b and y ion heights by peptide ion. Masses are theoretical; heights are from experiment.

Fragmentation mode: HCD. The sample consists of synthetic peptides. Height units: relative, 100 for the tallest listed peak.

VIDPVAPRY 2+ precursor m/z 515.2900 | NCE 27
182.081|7 = y1+
213.160|29 = b2+
328.187|23 = b3+
351.700|57 = y6++
409.214|19 = y7++
425.239|1 = b4+
435.235|13 = y3+
506.272|22 = y4+
605.341|12 = y5+
702.393|100 = y6+
817.420|78 = y7+
930.504|4 = y8+

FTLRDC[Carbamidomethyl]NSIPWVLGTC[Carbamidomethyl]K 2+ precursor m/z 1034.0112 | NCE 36
147.113|16 = y1+
249.123|3 = b2+
307.143|82 = y2+
408.191|33 = y3+
465.213|75 = y4+
497.724|9 = b8++
518.309|3 = b4+
554.266|2 = b9++
578.297|61 = y5+
602.793|3 = b10++
633.336|11 = b5+
677.365|28 = y6+
863.444|4 = y7+
907.409|9 = b7+
960.497|49 = y8+
994.441|61 = b8+
1107.525|100 = b9+
1390.657|24 = b11+
1489.726|13 = b12+
1602.810|4 = b13+

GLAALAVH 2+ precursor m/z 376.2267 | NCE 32
156.077|100 = y1+
171.113|40 = b2+
242.150|17 = b3+
255.145|31 = y2+
313.187|5 = b4+
326.182|19 = y3+
426.271|5 = b5+
439.266|17 = y4+
510.303|12 = y5+
581.341|16 = y6+

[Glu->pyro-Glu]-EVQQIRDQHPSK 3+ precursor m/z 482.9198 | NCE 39
147.113|28 = y1+
211.108|20 = b2+
234.145|50 = y2+
234.632|2 = y4++
331.198|100 = y3+
339.166|21 = b3+
434.225|6 = y7++
467.225|3 = b4+
468.257|3 = y4+
490.767|11 = y8++
554.797|10 = y9++
580.309|2 = b5+
596.315|3 = y5+
618.826|6 = y10++
711.342|2 = y6+
851.437|9 = b7+
979.496|5 = b8+
980.527|5 = y8+

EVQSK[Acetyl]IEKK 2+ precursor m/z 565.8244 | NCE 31
147.113|24 = y1+
229.118|18 = b2+
275.208|46 = y2+
357.177|8 = b3+
387.740|5 = y6++
404.250|20 = y3+
444.209|1 = b4+
451.769|35 = y7++
501.303|21 = y8++
517.334|25 = y4+
614.314|5 = b5+
687.440|22 = y5+
727.398|3 = b6+
774.472|100 = y6+
856.441|3 = b7+
902.531|73 = y7+
984.536|4 = b8+
1001.599|2 = y8+

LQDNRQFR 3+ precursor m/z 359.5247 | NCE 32
175.119|34 = y1+
242.150|2 = b2+
303.677|3 = y4++
322.187|17 = y2+
360.699|100 = y5++
418.212|30 = y6++
450.246|21 = y3+
482.241|59 = y7++

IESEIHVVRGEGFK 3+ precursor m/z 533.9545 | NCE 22
147.113|1 = y1+
243.134|25 = b2+
330.166|1 = b3+
514.785|4 = y9++
571.327|5 = y10++
635.849|4 = y11++
679.365|100 = y12++
727.375|2 = b13++
743.886|33 = y13++

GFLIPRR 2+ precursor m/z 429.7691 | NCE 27
175.119|37 = y1+
205.097|38 = b2+
271.182|15 = y4++
318.181|68 = b3+
327.724|27 = y5++
331.220|2 = y2+
401.258|8 = y6++
428.273|100 = y3+
431.265|5 = b4+
541.357|20 = y4+
654.441|14 = y5+
684.419|13 = b6+

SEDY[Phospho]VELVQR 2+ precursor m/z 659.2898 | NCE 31
175.119|34 = y1+
217.082|46 = b2+
303.178|52 = y2+
332.109|38 = b3+
402.246|50 = y3+
515.330|62 = y4+
551.252|13 = y8++
575.138|40 = b4+
644.373|100 = y5+
674.207|5 = b5+
743.441|73 = y6+
803.250|4 = b6+
916.334|4 = b7+
986.471|43 = y7+
1101.498|93 = y8+

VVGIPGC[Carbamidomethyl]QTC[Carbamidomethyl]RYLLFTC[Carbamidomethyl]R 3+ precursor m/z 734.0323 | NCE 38
175.119|17 = y1+
199.144|38 = b2+
256.166|58 = b3+
335.150|5 = y2+
436.197|3 = y3+
583.266|9 = y4+
695.342|2 = y10++
696.350|8 = y5+
809.434|4 = y6+
839.387|5 = y12++
867.897|10 = y13++
916.424|100 = y14++
972.497|9 = y7+
1001.476|30 = y16++
1051.011|2 = y17++